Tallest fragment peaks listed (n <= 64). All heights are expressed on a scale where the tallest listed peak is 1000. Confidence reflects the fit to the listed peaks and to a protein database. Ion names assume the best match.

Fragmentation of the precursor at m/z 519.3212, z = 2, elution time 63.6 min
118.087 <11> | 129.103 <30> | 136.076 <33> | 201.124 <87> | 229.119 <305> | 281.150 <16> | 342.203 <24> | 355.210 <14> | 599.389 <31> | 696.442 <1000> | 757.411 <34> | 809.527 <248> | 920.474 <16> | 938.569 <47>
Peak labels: 696.442 -> y6, 229.119 -> b2, 809.527 -> y7, 201.124 -> a2, 938.569 -> y8, 599.389 -> y5, 342.203 -> b3, 355.210 -> internal PTR
Call: VEIPTRPLL
Confidence: near certain
Modified residues: none; Theoretical neutral mass: 1036.6281 Da; Precursor mass error: -0.2 ppm; Bond coverage: 4 of 8; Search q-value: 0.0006

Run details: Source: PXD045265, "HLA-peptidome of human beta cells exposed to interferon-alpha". Species of origin: Homo sapiens. Sample details: strain: ECN90 beta-cell line; material: pancreatic beta cells; treatment: interferon-alpha; fraction: odd HPLC fractions pool. Peptides analyzed as is, no protease digest. The spectra were recorded on Q Exactive HF.